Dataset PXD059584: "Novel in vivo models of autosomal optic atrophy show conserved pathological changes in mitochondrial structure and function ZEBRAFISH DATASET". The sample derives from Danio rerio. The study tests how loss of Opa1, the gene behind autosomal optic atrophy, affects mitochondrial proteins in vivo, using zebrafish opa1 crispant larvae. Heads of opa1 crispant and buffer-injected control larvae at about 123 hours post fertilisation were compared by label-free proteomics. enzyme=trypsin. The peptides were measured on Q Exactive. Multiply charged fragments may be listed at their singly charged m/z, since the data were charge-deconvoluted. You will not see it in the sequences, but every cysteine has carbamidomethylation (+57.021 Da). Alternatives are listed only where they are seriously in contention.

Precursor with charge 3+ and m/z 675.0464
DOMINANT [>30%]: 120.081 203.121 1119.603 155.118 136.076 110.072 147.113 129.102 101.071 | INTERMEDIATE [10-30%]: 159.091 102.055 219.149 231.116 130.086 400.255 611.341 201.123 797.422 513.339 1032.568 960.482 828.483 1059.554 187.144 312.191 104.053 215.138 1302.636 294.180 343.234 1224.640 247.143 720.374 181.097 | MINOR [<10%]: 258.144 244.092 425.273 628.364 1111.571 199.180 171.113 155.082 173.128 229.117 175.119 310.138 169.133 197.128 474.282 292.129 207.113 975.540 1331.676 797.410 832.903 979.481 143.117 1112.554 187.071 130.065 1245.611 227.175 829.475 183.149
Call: VFQPTLIINESGVHELVK [low, 60%]
Neutral mass: 2022.117 Da
Assigned peaks: y1 at 147.113 | y10 at 1111.571 | y11 at 1224.640 | b2 at 247.143 | y1-H2O at 129.102 | y1-NH3 at 130.086 | a2 at 219.149 | int. PTL-H2O at 294.180 | int. PTL at 312.191 | int. PTLI at 425.273 | Imm-Q at 101.071 | Imm-E at 102.055 | Imm-H at 110.072 | Imm-F at 120.081